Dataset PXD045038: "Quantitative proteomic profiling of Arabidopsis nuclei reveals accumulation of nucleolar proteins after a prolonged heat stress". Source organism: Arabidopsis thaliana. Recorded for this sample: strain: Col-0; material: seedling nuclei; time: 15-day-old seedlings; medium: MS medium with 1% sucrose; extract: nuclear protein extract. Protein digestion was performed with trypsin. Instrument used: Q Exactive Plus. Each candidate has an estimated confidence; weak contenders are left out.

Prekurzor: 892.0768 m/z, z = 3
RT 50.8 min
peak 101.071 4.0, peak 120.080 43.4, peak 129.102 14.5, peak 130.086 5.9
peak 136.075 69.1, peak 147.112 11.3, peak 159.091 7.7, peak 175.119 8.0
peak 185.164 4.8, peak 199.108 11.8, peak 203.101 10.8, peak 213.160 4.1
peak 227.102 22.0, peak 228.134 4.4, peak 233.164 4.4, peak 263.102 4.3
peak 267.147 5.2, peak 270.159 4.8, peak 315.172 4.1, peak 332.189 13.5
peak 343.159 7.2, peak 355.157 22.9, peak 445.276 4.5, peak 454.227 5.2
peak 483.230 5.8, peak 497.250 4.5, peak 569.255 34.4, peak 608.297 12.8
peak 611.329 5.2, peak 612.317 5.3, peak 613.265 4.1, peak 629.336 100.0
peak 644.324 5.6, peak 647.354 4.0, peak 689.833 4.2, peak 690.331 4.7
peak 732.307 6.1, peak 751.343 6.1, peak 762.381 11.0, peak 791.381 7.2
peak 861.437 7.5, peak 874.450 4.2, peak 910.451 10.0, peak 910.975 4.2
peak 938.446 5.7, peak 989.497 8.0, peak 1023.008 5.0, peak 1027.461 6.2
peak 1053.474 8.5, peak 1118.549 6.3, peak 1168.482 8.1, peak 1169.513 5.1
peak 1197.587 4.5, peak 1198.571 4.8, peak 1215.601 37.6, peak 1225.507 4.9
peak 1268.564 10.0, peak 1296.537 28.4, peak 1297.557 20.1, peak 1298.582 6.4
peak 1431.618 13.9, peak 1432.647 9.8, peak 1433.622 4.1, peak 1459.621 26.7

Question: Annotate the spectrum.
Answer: imm Q (101.071), imm F (120.080), y1-H2O (129.102), y1-NH3 (130.086), imm Y (136.075), y1 (147.112), imm W (159.091), internal-PE-CO (199.108), internal-PE (227.102), internal-QV (228.134), internal-FD (263.102), y3-NH3 (315.172), y3 (332.189), internal-QVD (343.159), internal-PEQ (355.157), y4 (445.276), internal-PEQV (454.227), b5 (497.250), internal-PEQVD (569.255), y10++ (608.297), b11++ (613.265), b6 (644.324), y5 (647.354), y11++ (689.833), y11++ M+1 (690.331), y6 (762.381), b7 (791.381), y7 (861.437), a8 (910.451), b8 (938.446), y8 (989.497), b9 (1053.474), y9 (1118.549), y10-H2O (1197.587), y10-NH3 (1198.571), y10 (1215.601), b11 (1225.507), a13 (1431.618), y12-NH3 (1432.647), b13 (1459.621)

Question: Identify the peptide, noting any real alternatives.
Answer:
  GGRPEFFFDDGAYPEQVDW[Oxidation]IGQK (prob. 0.90)